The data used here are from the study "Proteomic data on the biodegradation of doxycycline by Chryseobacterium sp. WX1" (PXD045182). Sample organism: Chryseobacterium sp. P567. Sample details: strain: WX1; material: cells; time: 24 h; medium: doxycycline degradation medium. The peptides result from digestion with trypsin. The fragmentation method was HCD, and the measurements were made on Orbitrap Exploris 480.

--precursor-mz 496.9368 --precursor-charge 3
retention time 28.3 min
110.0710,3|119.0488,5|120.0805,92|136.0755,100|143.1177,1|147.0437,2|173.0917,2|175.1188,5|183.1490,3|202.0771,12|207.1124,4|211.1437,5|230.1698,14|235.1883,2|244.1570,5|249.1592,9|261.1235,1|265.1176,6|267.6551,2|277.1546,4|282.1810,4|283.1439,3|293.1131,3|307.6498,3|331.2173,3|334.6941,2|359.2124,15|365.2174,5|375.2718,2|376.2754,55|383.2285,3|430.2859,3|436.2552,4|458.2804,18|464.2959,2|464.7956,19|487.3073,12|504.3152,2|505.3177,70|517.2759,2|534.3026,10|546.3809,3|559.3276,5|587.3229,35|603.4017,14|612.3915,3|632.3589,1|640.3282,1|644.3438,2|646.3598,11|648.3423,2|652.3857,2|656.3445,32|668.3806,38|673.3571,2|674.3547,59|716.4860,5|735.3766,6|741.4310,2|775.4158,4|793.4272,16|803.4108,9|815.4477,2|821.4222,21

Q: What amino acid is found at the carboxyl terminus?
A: K, that is, lysine.

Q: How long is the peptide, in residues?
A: Number of residues: 8.

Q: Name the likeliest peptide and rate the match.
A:
  [TMT6plex]-EVESFYEK[TMT6plex]: very high, 99%

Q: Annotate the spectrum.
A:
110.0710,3 ?|119.0488,5 ?|120.0805,92 imm(F)|136.0755,100 imm(Y)|143.1177,1 ?|147.0437,2 ?|173.0917,2 ?|175.1188,5 ?|183.1490,3 ?|202.0771,12 ?|207.1124,4 ?|211.1437,5 ?|230.1698,14 intact tag|235.1883,2 ?|244.1570,5 y2-H2O^2+|249.1592,9 ?|261.1235,1 ?|265.1176,6 int. YE-CO|267.6551,2 ?|277.1546,4 ?|282.1810,4 ?|283.1439,3 ?|293.1131,3 int. YE|307.6498,3 ?|331.2173,3 a1|334.6941,2 y3^2+|359.2124,15 b1|365.2174,5 ?|375.2718,2 ?|376.2754,55 y1|383.2285,3 ?|430.2859,3 a2|436.2552,4 ?|458.2804,18 b2|464.2959,2 ?|464.7956,19 ?|487.3073,12 y2-H2O|504.3152,2 ?|505.3177,70 y2|517.2759,2 ?|534.3026,10 ?|546.3809,3 ?|559.3276,5 a3|587.3229,35 b3|603.4017,14 ?|612.3915,3 ?|632.3589,1 ?|640.3282,1 ?|644.3438,2 ?|646.3598,11 a4|648.3423,2 ?|652.3857,2 ?|656.3445,32 b4-H2O|668.3806,38 y3|673.3571,2 ?|674.3547,59 b4|716.4860,5 ?|735.3766,6 ?|741.4310,2 ?|775.4158,4 ?|793.4272,16 a5|803.4108,9 b5-H2O|815.4477,2 y4|821.4222,21 b5